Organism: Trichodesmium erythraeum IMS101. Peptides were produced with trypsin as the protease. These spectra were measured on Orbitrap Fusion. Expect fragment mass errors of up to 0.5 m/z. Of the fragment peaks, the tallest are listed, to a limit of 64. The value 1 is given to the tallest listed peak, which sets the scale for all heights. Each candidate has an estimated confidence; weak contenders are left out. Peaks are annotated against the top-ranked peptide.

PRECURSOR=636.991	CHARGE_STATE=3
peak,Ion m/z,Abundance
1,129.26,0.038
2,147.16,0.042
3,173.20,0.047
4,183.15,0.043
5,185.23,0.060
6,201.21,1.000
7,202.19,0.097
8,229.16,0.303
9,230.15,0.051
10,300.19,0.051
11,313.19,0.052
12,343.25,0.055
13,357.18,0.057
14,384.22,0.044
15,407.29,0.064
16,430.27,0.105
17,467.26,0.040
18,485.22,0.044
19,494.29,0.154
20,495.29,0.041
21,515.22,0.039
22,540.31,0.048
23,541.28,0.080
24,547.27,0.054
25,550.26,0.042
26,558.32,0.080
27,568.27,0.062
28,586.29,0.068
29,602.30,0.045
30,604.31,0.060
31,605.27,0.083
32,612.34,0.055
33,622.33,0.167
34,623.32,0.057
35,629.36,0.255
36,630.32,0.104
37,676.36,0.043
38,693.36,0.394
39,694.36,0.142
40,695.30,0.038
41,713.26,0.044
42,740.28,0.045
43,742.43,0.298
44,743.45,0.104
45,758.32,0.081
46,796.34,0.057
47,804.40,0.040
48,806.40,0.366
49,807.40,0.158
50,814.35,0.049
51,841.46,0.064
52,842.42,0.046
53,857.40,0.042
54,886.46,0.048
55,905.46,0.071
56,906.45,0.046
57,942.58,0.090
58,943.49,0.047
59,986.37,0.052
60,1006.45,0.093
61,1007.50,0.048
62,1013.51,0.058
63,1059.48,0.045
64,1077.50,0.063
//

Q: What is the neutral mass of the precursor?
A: With 1.00728 as the proton mass, (m/z − 1.00728) × 3 = 1907.951 Da.

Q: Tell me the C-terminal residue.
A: Lysine, K.

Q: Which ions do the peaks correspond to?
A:
147.16,y1+ +K
407.29,y3+ +M[Oxidation]I
494.29,y4+ +S
622.33,y5+ +Q
693.36,y6+ +A
806.40,y7+ +L
905.46,y8+ +V
1006.45,y9+ +T
229.16,b2+ +DI
300.19,b3+ +A
357.18,b4+ +G
604.31,y5-H2O+
605.27,y5-NH3+
676.36,y6-NH3+
612.34,b7-H2O+
814.35,b9-H2O+
201.21,a2+
602.30,a7+
495.29,y4+ isotope
623.32,y5+ isotope
694.36,y6+ isotope
807.40,y7+ isotope
906.45,y8+ isotope
1007.50,y9+ isotope

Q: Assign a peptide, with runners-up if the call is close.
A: DIAGDGTTTATVLAQSM[Oxidation]IK (almost certain)

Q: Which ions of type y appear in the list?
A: y1, y3, y4, y5, y6, y7, y8 and y9.